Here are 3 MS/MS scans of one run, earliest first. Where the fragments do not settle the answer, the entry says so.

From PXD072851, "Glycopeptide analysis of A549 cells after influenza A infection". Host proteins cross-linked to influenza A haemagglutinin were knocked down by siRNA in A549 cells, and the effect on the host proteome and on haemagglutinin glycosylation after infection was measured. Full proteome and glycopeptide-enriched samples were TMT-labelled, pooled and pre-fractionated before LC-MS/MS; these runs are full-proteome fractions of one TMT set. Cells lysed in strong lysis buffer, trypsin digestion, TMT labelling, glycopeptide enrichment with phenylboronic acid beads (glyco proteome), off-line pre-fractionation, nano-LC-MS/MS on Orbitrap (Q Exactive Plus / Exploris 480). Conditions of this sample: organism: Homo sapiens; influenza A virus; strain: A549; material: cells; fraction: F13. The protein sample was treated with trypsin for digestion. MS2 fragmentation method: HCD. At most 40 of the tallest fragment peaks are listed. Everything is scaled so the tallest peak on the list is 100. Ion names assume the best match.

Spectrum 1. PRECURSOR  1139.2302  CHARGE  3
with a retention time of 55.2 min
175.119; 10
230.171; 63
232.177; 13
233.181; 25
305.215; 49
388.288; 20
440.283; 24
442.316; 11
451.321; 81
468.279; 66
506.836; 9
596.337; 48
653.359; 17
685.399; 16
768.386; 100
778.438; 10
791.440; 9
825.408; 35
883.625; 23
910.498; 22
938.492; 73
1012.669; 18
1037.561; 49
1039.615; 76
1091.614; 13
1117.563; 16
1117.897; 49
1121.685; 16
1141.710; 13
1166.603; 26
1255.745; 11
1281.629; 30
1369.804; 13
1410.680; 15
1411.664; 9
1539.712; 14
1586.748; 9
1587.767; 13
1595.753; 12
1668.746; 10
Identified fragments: {"768.386": "b4", "451.321": "y1", "938.492": "b6", "468.279": "b1", "305.215": "intact tag", "1037.561": "b7", "1117.897": "p-CH4SO^3 iso1", "596.337": "b2", "825.408": "b5", "1281.629": "b9", "1166.603": "b8", "440.283": "a1", "883.625": "y2", "910.498": "a6", "1012.669": "y3", "653.359": "b3", "1117.563": "p-CH4SO^3", "685.399": "y6^2", "1410.680": "b10", "1539.712": "b11", "1141.710": "y4", "1369.804": "y6", "1255.745": "y5", "442.316": "y2^2", "1668.746": "b12", "506.836": "y3^2"}
Top hit: (+304.21)-YQGDGIVEDEEETM(+15.99)ENNEEK(+304.21)K(+304.21) selected as M+1 0.99
Modifications: a TMTpro tag on the N-terminus, oxidation on M14, a TMTpro tag on K20 and a TMTpro tag on K21; Elemental formula: C125[13C]21H231N29[15N]6O55S; Cleavages seen: 18 of 20; Species: Homo sapiens; Neutral mass: 3414.669 Da (M+1 peak)

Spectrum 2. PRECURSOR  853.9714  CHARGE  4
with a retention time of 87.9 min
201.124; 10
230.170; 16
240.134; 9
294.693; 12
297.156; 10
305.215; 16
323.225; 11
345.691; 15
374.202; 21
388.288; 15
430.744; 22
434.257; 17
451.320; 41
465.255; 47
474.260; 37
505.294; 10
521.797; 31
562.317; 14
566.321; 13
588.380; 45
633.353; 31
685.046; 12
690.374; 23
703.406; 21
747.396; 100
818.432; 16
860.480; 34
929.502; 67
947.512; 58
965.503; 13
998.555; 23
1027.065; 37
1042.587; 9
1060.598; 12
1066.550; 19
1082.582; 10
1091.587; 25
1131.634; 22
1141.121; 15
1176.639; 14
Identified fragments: {"747.396": "b6", "929.502": "b8-H2O", "947.512": "b8", "588.380": "y2", "451.320": "y1", "1027.065": "y13^2", "860.480": "b7", "633.353": "b4", "1091.587": "y14^2", "998.555": "y12^2", "690.374": "b5", "1131.634": "b10", "703.406": "y3", "1066.550": "y6", "434.257": "b1", "305.215": "intact tag", "818.432": "y4", "1141.121": "y15^2", "562.317": "b3", "1176.639": "y16^2", "965.503": "y5", "294.693": "y2^2", "685.046": "y13^3", "1060.598": "b9", "1082.582": "y14-H2O^2", "505.294": "b2", "201.124": "LS internal", "1042.587": "b9-H2O"}
Top hit: (+304.21)-EAGAGGLSIAVEGPSK(+304.21)AEITFDDHK(+304.21) selected as M+1 0.99
Modifications: a TMTpro tag on the N-terminus, a TMTpro tag on K16 and a TMTpro tag on K25; Elemental formula: C132[13C]21H246N32[15N]6O48; Cleavages seen: 19 of 24; Species: Homo sapiens; Neutral mass: 3411.856 Da (M+1 peak)

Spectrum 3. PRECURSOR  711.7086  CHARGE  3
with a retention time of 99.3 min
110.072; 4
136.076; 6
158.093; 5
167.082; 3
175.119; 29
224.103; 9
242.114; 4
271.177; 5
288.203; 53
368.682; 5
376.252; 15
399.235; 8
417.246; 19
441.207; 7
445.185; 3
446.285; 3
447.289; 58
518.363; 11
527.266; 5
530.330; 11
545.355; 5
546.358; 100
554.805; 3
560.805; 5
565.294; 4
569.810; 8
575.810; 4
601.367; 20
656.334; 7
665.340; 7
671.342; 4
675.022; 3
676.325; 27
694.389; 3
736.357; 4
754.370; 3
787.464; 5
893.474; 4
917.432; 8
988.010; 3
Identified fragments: -
Top hit: no reliable match
Neutral mass: 2132.104 Da